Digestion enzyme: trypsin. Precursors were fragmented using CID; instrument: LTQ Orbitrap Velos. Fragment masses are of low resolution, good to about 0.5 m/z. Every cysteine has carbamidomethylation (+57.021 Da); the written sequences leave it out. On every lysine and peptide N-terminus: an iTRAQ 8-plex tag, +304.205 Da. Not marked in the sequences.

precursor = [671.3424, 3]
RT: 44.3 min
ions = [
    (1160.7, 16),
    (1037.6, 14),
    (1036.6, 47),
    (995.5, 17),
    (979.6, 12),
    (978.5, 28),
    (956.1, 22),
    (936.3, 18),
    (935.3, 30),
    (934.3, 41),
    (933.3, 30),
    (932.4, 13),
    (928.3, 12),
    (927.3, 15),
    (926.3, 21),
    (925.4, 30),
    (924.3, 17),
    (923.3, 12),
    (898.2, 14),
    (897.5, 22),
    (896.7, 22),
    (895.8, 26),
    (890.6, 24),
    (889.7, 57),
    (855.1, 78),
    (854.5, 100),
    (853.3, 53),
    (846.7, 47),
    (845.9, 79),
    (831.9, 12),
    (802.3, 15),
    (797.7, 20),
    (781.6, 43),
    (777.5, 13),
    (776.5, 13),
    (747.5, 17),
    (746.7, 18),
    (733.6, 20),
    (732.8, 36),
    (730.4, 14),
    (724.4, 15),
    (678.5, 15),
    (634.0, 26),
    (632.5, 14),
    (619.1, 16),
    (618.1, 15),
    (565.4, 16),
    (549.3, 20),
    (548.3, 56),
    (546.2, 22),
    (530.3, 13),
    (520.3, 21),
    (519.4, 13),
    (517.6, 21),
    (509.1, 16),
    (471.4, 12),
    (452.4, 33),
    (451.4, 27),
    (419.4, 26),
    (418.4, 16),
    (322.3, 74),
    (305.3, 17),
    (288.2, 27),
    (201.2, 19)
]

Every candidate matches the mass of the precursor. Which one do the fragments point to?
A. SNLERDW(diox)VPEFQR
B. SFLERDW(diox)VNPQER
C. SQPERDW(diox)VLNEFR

The answer is C, SQPERDW(diox)VLNEFR. Matched b and y fragment ions: 5 for A, 3 for B and 14 for C.

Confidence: strong
Explained peaks:
- b(11)(2+), 845.9
- y(2), 322.3
- b(10)(2+), 781.6
- y(3), 451.4
- y(9)(2+), 634.0
- b(2), 520.3
- y(7), 995.5
- y(4), 565.4
- b(6)(2+), 509.1
- b(9)(2+), 724.4
- y(5), 678.5